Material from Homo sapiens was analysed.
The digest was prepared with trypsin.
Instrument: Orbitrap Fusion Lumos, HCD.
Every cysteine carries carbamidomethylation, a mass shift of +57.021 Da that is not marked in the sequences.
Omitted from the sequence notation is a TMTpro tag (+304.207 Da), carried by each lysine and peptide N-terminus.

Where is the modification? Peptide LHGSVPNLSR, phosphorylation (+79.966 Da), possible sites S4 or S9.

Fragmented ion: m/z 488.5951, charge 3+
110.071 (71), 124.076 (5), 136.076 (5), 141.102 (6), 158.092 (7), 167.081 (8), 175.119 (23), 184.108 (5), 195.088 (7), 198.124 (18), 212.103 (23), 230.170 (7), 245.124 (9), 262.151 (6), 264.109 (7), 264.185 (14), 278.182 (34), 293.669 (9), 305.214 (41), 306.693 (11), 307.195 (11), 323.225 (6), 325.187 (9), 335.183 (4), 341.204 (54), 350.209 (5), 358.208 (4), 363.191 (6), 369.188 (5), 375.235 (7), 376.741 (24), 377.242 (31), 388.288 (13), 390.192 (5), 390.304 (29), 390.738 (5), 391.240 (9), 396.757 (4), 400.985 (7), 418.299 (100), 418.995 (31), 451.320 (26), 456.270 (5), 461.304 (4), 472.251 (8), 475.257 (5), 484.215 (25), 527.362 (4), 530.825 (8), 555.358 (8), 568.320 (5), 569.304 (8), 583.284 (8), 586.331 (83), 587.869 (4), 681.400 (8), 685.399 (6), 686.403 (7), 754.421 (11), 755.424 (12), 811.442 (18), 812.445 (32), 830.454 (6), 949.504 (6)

The fragment evidence, y5²⁺ at 293.669, y3 at 375.235 and y5 at 586.331, agrees with S4 but not with S9. LHGS[Phospho]VPNLSR, modified at S4.

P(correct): 0.99
Assigned peaks: {"b1": 418.299, "y5": 586.331, "immonium H": 110.071, "b4-H3PO4²⁺": 341.204, "whole tag": 305.214, "b2²⁺": 278.182, "a1": 390.304, "y1": 175.119, "internal-PN": 212.103, "y8-H3PO4": 811.442, "y7-H3PO4": 754.421, "b3²⁺": 306.693, "y5²⁺": 293.669, "internal-PNL": 325.187, "y2-NH3": 245.124, "b2": 555.358, "y4-NH3": 472.251, "y5-NH3": 569.304, "b4-H3PO4": 681.400, "y3": 375.235, "y1-NH3": 158.092, "internal-HG": 195.088, "y6": 685.399, "y2": 262.151, "b5-H3PO4²⁺": 390.738, "y5-H2O": 568.320, "b4²⁺": 390.192, "internal-PN-CO": 184.108, "y3-NH3": 358.208, "a2": 527.362}